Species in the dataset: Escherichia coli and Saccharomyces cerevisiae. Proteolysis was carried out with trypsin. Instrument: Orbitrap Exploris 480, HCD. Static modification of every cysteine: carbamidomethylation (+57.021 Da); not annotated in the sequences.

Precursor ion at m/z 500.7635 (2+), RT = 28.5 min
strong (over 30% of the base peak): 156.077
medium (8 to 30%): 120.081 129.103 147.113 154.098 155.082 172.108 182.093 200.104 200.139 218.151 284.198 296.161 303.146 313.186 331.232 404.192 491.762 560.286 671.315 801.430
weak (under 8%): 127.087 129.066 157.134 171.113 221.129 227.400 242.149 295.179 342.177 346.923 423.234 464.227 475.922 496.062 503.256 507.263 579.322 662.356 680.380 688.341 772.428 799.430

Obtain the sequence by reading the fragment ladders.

Taking the precursor at m/z 500.7635 with its charge of 2+, we get a neutral mass of 999.512 Da.

y series | from C-terminus | start H2O + H+ (19.018):
y1 156.077: +137.059 = H
y2 303.146: +147.069 = F
y3 404.192: +101.046 = T
y4 503.256: +99.064 = V
y5 560.286: +57.030 = G
y6 688.341: +128.055 = Q
y7 801.430: +113.089 = L/I
From the final y ion to the full peptide (MH+): 199.09 = a gap, perhaps A + Q

Here is the b series, read from the N-terminus and starting from a proton (1.007):
b2 200.104: +199.097 = a gap, perhaps A + Q
b3 313.186: +113.082 = L/I

Sequence with mass gaps: (199.097 Da)LQGVTFH. L is written for L/I.

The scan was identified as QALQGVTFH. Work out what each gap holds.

199.097 Da is QA, whose residues add up to 199.096.
Its calculated mass is 999.514 Da, and the precursor gives 999.512.

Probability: 99%
Fragment assignments: 120.081 [immonium F]; 156.077 [y1]; 172.108 [a2]; 182.093 [b2-H2O]; 200.104 [b2]; 242.149 [int. LQ]; 295.179 [b3-H2O]; 296.161 [b3-NH3]; 303.146 [y2]; 313.186 [b3]; 404.192 [y3]; 423.234 [b4-H2O]; 491.762 [prec-H2O++]; 503.256 [y4]; 560.286 [y5]; 579.322 [b6-H2O]; 671.315 [y6-NH3]; 680.380 [b7-H2O]; 688.341 [y6]; 801.430 [y7]